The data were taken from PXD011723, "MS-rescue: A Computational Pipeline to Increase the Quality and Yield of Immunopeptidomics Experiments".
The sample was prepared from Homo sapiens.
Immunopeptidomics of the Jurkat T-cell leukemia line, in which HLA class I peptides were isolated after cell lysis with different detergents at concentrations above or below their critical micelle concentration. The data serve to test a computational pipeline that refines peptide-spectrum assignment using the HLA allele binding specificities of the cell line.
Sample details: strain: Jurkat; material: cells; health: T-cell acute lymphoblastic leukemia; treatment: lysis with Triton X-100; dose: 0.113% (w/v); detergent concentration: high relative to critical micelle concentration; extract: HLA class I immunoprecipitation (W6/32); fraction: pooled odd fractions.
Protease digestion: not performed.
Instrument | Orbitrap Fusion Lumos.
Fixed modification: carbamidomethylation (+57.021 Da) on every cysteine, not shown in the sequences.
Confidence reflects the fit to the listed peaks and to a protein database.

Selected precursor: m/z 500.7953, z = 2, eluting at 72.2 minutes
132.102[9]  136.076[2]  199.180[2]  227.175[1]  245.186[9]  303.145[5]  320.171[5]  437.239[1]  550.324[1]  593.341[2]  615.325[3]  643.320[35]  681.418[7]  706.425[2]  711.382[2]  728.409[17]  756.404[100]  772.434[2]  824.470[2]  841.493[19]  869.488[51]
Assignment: YRPPELLL (0.99)
Modifications: none | Molecular formula: C48H77N11O12 | Theoretical neutral mass: 999.5753 Da | Error: +0.7 ppm | Cleavages seen: 4 of 7 | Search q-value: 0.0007 | Measured neutral mass: 999.576 Da | Residues whose order the peaks leave open: Y1-R2, P3-E5
Annotated peaks:
132.102[9][y1]  136.076[2][Y immonium]  199.180[2][?]  227.175[1][y2-H2O]  245.186[9][y2]  303.145[5][b2-NH3]  320.171[5][b2]  437.239[1][internal-PPEL]  550.324[1][internal-PPELL]  593.341[2][?]  615.325[3][a5]  643.320[35][b5]  681.418[7][y6]  706.425[2][?]  711.382[2][?]  728.409[17][a6]  756.404[100][b6]  772.434[2][?]  824.470[2][?]  841.493[19][a7]  869.488[51][b7]